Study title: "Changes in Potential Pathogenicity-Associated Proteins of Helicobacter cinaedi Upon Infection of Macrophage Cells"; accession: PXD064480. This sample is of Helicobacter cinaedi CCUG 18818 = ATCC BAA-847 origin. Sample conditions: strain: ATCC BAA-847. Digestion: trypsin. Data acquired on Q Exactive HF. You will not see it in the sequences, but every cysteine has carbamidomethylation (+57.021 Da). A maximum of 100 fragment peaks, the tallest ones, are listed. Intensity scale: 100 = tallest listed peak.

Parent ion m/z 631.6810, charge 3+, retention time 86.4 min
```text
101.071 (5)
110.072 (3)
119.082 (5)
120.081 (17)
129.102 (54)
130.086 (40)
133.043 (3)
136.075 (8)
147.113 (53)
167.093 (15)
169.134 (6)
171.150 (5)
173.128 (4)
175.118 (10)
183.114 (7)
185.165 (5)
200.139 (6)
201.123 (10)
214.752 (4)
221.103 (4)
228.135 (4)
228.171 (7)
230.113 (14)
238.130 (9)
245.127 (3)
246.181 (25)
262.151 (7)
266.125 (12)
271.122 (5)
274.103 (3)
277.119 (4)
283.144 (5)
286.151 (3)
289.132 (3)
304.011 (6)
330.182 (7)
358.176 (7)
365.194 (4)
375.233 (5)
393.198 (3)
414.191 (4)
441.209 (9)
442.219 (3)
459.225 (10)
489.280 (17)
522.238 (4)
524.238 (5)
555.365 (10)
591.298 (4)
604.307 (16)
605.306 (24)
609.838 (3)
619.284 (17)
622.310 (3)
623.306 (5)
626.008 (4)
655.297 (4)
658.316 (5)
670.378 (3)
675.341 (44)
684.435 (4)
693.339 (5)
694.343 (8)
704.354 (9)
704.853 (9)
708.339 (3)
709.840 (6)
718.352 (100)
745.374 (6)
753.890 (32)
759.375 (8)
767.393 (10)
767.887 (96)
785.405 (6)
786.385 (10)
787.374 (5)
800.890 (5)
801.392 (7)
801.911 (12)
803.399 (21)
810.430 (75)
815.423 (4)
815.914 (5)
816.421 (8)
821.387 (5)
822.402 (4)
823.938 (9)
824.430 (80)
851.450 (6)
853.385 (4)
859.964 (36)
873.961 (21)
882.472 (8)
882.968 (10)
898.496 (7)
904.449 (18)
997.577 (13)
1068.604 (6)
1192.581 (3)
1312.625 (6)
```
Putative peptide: REGFEFSISRPEVIVK (confident, 99%)
Formula: C86H137N23O25 | Monoisotopic mass: 1892.0156 Da | Error: +2.9 ppm | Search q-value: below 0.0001
Assignments: 120.081 Imm-F; 129.102 y1-H2O; 130.086 y1-NH3; 147.113 y1; 173.128 internal SI-CO; 183.114 internal SI-H2O; 201.123 internal SI; 228.171 y2-H2O; 246.181 y2; 277.119 internal FE; 286.151 b2; 605.306 b10^2; 619.284 b5; 626.008 parent-NH3^3; 684.435 y6; 709.840 b12-NH3^2; 718.352 b12^2; 759.375 b13-NH3^2; 767.887 b13^2; 815.423 b14-H2O^2; 815.914 b14-NH3^2; 816.421 b14-NH3^2 isotope; 824.430 b14^2; 853.385 b7; 859.964 y15-H2O^2; 873.961 b15^2; 1192.581 b10-NH3